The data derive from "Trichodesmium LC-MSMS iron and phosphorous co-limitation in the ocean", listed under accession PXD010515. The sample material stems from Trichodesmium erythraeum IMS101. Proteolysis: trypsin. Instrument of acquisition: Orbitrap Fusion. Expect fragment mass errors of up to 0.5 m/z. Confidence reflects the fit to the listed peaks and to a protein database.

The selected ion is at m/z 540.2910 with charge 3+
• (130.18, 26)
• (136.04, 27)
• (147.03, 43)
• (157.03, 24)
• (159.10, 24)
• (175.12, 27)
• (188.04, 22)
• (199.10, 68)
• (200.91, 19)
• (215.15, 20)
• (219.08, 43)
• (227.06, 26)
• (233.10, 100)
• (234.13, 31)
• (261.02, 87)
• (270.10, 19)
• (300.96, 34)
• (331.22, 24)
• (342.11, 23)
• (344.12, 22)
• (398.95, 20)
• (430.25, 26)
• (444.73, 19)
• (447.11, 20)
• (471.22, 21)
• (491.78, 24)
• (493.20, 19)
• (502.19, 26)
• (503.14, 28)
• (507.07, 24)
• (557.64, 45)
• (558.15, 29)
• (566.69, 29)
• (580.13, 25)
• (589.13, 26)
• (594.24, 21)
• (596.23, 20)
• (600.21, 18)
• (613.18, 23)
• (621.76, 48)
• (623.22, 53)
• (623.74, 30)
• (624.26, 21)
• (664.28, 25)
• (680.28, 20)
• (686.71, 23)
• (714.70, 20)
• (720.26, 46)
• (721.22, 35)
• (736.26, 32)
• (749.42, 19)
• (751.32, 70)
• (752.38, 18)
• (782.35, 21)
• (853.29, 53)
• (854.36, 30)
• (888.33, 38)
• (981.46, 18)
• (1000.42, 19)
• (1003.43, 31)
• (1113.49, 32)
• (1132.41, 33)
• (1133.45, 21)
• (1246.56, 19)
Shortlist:
  IFIIEDHSYAVGVR (confidence 0.99)
Mods: none; Chemical formula: C75H115N19O21; Calculated monoisotopic mass: 1617.8515 Da; Cleavages seen: 10 of 13; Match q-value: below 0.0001; Species: Trichodesmium erythraeum; Precursor neutral mass: 1617.851 Da
Interpreted peaks:
ion	m/z
immonium Y	136.04
y1-H2O+	157.03
y1+	175.12
a2+	233.10
b2+	261.02
y3+	331.22
y4+	430.25
y8++	444.73
y9-H2O++	493.20
y9++	502.19
y10++	566.69
y11++	623.22
y6+	664.28
y12++	680.28
y7+	751.32
y7+ iso1	752.38
y8+	888.33
y9+	1003.43
y10+	1132.41
y10+ iso1	1133.45